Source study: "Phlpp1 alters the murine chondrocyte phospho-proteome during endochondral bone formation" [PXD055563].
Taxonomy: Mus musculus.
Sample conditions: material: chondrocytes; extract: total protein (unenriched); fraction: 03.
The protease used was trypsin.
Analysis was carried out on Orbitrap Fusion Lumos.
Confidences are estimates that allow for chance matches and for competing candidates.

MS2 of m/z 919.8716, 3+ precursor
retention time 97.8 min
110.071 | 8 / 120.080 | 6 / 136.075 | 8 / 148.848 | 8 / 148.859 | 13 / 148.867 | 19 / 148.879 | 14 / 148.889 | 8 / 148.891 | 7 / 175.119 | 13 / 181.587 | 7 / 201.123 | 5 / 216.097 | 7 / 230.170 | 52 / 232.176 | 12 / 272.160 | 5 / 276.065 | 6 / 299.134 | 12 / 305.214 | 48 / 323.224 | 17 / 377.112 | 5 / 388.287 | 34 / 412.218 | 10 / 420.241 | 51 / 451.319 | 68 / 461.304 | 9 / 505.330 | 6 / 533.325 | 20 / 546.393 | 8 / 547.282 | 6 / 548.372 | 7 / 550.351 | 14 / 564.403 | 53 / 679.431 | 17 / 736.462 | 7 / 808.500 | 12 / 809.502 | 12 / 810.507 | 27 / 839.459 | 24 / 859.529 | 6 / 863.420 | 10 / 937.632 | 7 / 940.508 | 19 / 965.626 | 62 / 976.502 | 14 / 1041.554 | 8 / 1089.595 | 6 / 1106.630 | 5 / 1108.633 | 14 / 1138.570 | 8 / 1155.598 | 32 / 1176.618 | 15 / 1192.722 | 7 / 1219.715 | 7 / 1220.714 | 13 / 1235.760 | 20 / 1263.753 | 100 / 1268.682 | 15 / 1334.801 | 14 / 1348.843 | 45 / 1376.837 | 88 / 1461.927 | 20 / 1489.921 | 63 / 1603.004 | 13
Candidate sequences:
1. [TMTpro]-DLK[TMTpro]PSNLLLNTTC[Carbamidomethyl]DLK[TMTpro] (80%)
2. [TMTpro]-DLK[TMTpro]PSNLLINTTC[Carbamidomethyl]DLK[TMTpro] (20%)
Leucine and isoleucine cannot be told apart here.
Measured neutral mass: 2756.593 Da
Marked peaks, assuming the first:
ion	m/z
internal NT	216.10
internal C[Carbamidomethyl]D	276.07
internal PSN	299.13
whole tag	305.21
internal TC[Carbamidomethyl]D	377.11
internal PSNL	412.22
b1	420.24
y1	451.32
a2	505.33
b2	533.33
y2-H2O	546.39
y2	564.40
y3	679.43
b8-H2O^2+	736.46
y4	839.46
a3	937.63
y5	940.51
b3	965.63
y6	1041.55
y7-NH3	1138.57
y7	1155.60
a6	1235.76
b6	1263.75
y8	1268.68
a7	1348.84
b7	1376.84
a8	1461.93
b8	1489.92
b9	1603.00